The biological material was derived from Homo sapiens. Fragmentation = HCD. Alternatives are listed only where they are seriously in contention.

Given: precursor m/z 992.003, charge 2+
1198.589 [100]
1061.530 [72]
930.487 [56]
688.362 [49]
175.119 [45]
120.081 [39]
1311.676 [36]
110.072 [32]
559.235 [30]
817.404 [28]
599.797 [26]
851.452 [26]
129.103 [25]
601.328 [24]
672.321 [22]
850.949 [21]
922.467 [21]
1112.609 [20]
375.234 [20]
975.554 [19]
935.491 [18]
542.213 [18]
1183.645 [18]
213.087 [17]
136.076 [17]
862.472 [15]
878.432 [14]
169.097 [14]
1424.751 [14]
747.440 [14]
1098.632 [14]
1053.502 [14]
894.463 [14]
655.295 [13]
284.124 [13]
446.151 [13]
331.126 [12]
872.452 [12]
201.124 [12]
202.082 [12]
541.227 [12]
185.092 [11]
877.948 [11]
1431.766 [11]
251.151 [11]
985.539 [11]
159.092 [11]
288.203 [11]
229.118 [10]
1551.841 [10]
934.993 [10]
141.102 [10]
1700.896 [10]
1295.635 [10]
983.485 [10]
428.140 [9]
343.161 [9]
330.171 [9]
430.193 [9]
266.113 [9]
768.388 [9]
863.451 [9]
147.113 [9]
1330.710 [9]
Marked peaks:
y1	175.119
y2	288.203
y3	375.234
y5	601.328
y6	688.362
y7	817.404
y8	930.487
y9	1061.530
y10	1198.589
y10²⁺	599.797
y11	1311.676
y12	1424.751
y15²⁺	877.948
b2	229.118
b3	343.161
b4	430.193
b5	559.235
b6	672.321
b8	922.467
b9	1053.502
b11	1295.635
b5-H2O	541.227
b5-NH3	542.213
b6-NH3	655.295
a2	201.124
a8	894.463
precursor-NH3²⁺	983.485
int SP	185.092
int NS	202.082
int LH	251.151
int NSE	331.126
int DNSE	446.151
immonium H	110.072
Candidates, best first:
* IDNSELLHMLESPESLR (prob. 90%)
Chemical formula: C84H139N23O30S | Cleavages seen: 14 of 16